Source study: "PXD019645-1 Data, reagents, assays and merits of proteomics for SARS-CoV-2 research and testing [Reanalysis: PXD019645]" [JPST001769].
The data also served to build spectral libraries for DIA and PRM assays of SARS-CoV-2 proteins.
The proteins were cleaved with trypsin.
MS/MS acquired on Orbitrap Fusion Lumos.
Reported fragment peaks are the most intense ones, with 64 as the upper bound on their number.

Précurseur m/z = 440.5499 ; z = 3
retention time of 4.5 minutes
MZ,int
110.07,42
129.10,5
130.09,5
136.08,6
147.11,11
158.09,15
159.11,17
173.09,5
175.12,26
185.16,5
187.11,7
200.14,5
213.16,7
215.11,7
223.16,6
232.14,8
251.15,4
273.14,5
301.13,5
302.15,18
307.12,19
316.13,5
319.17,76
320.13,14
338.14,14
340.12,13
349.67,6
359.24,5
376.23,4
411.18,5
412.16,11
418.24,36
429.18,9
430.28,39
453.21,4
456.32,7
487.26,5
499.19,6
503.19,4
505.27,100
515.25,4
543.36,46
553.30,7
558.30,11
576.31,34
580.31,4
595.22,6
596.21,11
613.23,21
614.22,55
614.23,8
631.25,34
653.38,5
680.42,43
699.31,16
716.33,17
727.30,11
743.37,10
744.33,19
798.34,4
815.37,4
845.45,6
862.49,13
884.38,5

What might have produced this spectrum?
- QYHSDIASVSGR: 0.99

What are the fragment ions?
175.12 y1, 232.14 y2, 319.17 y3, 418.24 y4, 505.27 y5, 576.31 y6, 429.18 b3, 631.25 b5, 316.13 b5(2+), 744.33 b6, 815.37 b7, 158.09 y1-17, 215.11 y2-17, 302.15 y3-17, 487.26 y5-18, 558.30 y6-18, 411.18 b3-18, 412.16 b3-17, 499.19 b4-17, 613.23 b5-18, 614.22 b5-17, 307.12 b5-18(2+), 727.30 b6-17, 798.34 b7-17, 884.38 b8-18, 716.33 a6, 159.11 int. SV-28, 187.11 int. SV, 273.14 int. YH-28, 301.13 int. YH, 340.12 int. HSD, 453.21 int. HSDI, 503.19 int. YHSD, 110.07 imm. H, 136.08 imm. Y
Probably co-isolated: EAHLAALR (2+), giving 338.14 b3, 359.24 y3, 430.28 y4, 543.36 y5, 680.42 y6